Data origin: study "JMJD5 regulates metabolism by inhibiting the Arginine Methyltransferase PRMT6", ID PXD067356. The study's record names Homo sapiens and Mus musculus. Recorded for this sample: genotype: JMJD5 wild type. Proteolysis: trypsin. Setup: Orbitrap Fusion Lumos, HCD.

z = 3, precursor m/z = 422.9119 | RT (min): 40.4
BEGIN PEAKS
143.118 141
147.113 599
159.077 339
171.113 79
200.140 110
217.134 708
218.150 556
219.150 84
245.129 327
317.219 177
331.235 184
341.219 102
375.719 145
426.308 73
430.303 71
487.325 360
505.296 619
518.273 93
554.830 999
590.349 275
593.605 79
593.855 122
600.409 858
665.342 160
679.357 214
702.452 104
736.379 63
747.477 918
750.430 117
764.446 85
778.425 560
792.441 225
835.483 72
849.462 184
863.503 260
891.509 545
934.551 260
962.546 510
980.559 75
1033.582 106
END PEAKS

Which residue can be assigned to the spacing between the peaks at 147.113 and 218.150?
The gap amounts to 71.037; the matching residue is alanine (A) at residue mass 71.037.

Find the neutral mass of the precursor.
It is 1265.714 Da, since (m/z − 1.00728) × 3 gives that value.

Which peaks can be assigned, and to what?
147.113 y1 +K, 218.150 y2 +A, 331.235 y3 +L, 505.296 y8++, 554.830 y9++ +V, 590.349 y10++ +A, 159.077 b2 +SA, 200.140 y2-H2O, 426.308 y4-H2O, 518.273 internal-VFRD

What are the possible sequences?
SAVFRDFLLAK, probability 0.99